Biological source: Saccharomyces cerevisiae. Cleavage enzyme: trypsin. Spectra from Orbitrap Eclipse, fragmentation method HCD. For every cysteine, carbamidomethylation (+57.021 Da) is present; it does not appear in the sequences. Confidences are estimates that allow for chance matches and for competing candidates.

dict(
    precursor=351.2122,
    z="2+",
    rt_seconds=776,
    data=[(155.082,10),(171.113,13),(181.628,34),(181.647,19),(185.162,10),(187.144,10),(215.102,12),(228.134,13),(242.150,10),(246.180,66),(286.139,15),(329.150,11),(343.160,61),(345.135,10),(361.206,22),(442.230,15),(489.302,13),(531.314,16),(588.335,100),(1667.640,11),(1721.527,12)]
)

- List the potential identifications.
  1) IGAVDVK (99%)

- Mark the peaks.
  171.113 is b2; 215.102 is internal VD; 228.134 is internal GAV; 242.150 is b3; 246.180 is y2; 286.139 is internal AVD; 343.160 is internal GAVD; 361.206 is y3; 531.314 is y5; 588.335 is y6

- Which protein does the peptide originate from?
  Sporulation-specific protein SPO7 (SPO7, P18410), residues 210 to 216.

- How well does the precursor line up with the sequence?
  Theory gives m/z 351.2132; the error is then -3.0 ppm.

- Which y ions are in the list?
  y2, y3, y5 and y6.

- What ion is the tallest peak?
  The ion y6 accounts for m/z 588.335: the last 6 residues (GAVDVK), charge 1+.